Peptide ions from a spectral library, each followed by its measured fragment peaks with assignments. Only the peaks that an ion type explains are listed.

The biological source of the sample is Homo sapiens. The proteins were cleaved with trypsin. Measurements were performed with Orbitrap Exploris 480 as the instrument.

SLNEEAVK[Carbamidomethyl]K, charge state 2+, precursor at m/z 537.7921
(129.1017) 12.99 [y(1)-H2O]
(147.1129) 7.97 [y(1)]
(173.1277) 100.00 [a(2)]
(201.1235) 19.51 [b(2)]
(315.1672) 5.11 [b(3)]
(332.2296) 25.22 [y(2)]
(431.2965) 8.91 [y(3)]
(444.1701) 10.69 [int. NEEA]
(494.2773) 5.46 [y(8)++]
(502.3340) 16.16 [y(4)]
(631.3782) 24.26 [y(5)]
(760.4177) 19.56 [y(6)]
(857.4351) 9.59 [y(7)-NH3]
(874.4614) 50.93 [y(7)]
Conf.: probable, 90%